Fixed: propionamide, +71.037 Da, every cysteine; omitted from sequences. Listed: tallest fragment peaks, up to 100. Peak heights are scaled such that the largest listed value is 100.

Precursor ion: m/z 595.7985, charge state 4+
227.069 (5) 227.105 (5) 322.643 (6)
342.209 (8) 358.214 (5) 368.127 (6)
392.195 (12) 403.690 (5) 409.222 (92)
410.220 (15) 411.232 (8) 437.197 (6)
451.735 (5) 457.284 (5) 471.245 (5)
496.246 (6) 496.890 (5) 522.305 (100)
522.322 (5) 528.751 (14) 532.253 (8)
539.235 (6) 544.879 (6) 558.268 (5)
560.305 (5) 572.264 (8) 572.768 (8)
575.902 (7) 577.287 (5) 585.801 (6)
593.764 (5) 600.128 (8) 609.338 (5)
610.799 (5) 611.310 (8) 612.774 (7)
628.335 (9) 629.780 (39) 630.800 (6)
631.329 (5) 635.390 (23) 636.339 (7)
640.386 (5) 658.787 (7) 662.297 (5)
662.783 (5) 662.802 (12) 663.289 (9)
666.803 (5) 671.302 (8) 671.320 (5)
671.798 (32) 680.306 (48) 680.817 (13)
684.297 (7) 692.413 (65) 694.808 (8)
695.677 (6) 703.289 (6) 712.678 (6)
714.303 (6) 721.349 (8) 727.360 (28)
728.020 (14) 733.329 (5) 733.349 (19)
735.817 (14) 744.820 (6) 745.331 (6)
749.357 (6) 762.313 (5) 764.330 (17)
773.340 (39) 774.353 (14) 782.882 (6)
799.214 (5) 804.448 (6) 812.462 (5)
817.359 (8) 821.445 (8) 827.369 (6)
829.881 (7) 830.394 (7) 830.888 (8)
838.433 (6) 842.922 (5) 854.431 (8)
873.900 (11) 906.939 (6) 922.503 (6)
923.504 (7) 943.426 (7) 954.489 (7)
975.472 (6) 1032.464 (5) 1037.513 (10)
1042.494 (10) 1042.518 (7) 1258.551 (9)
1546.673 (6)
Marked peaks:
y4	522.305
y3	409.222
y6	692.413
y19^3	727.360
y5	635.390
y3-NH3	392.195
y7^2	411.232
y15-H2O^2	854.431
y8 M+1	923.504
y8	922.503
Ranking:
  SLPELDRDKSDSDTEGLLFSR [probable, 90%]
Modifications: none
Mass error: +4.0 ppm
Matched intensity: 31%
Backbone bonds with an ion: 7 of 20
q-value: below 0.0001
Taxon: Homo sapiens
Observed mass: 2379.165 Da
Order not fixed by the main ion series: S1-L2, P3-D13, F19-R21

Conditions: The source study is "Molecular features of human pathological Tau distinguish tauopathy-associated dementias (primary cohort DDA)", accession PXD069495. The analysed material came from Homo sapiens. Recorded for this sample: material: cerebral cortex; clinical group: chronic traumatic encephalopathy; extract: sarkosyl-insoluble fraction. Cleaved with trypsin. Instrument | timsTOF Pro.